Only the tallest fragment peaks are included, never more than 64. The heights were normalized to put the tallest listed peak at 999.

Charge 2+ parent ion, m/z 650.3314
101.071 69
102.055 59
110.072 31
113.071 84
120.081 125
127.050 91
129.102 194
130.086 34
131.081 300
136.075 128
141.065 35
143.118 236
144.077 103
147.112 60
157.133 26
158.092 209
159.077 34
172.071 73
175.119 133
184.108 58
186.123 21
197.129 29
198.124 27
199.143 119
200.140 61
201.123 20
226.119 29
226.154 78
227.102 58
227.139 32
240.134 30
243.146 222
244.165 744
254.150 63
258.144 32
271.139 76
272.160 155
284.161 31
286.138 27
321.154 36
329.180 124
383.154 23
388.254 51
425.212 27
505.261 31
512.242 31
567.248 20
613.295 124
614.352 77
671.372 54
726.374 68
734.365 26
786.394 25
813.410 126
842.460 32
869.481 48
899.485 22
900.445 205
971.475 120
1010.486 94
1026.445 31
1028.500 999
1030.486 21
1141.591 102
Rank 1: [+57.0215]-TLGASSITSSYR
Chance of being right: 80%
Other candidates: anything else, probability 20%
Labelled peaks: 175.12 -> y1 +R | 425.21 -> y3 +SY | 512.24 -> y4 +S | 613.30 -> y5 +T | 726.37 -> y6 +I | 813.41 -> y7 +S | 900.45 -> y8 +S | 971.48 -> y9 +A | 1028.50 -> y10 +G | 1141.59 -> y11 +L | 159.08 -> b1 +[+57.0215]-T | 272.16 -> b2 +L | 329.18 -> b3 +G | 158.09 -> y1-NH3 | 321.15 -> y2-NH3 | 1010.49 -> y10-H2O | 254.15 -> b2-H2O | 131.08 -> a1 | 244.17 -> a2 | 201.12 -> internal SI | 136.08 -> immonium Y

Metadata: Proteolysis was carried out with trypsin. Acquired on Q Exactive with HCD.